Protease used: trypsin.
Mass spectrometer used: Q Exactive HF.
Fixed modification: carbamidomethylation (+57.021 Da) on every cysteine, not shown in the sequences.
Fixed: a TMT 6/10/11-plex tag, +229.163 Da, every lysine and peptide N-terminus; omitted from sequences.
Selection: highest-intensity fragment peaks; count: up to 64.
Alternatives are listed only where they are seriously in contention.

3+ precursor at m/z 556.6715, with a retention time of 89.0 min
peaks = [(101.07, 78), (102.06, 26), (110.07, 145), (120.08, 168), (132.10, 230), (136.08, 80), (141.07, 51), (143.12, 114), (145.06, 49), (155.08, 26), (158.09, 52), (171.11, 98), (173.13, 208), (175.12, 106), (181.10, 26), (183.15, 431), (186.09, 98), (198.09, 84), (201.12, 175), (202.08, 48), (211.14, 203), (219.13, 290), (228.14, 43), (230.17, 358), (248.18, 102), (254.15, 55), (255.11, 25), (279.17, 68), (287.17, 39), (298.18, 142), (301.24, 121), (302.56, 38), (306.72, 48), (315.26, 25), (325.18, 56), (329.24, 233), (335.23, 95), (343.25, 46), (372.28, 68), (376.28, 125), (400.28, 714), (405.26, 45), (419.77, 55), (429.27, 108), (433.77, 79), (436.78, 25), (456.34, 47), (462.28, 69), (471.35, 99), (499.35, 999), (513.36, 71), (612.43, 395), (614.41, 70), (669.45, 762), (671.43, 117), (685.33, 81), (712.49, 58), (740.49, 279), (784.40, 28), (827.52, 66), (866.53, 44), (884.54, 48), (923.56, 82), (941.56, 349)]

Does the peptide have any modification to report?
Modifications to report: none.

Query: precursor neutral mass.
From (m/z − 1.00728) × 3 we get 1666.993 Da.

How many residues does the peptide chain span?
The peptide is 16 residues long.

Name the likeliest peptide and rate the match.
VAVLGASGGIGQPLSL
Assignment confidence: 99%

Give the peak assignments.
132.10 y1, 219.13 y2, 429.27 y4, 329.24 b1, 400.28 b2, 499.35 b3, 612.43 b4, 669.45 b5, 740.49 b6, 827.52 b7, 884.54 b8, 941.56 b9, 201.12 y2-H2O, 866.53 b8-H2O, 923.56 b9-H2O, 301.24 a1, 372.28 a2, 471.35 a3, 712.49 a6, 143.12 internal-AV-CO, 145.06 internal-SG, 158.09 internal-GQ-CO, 171.11 internal-AV, 183.15 internal-PL-CO, 186.09 internal-GQ, 202.08 internal-SGG, 211.14 internal-PL, 228.14 internal-GGI, 298.18 internal-PLS, 101.07 imm(Q), 230.17 whole tag

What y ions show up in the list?
y1, y2 and y4.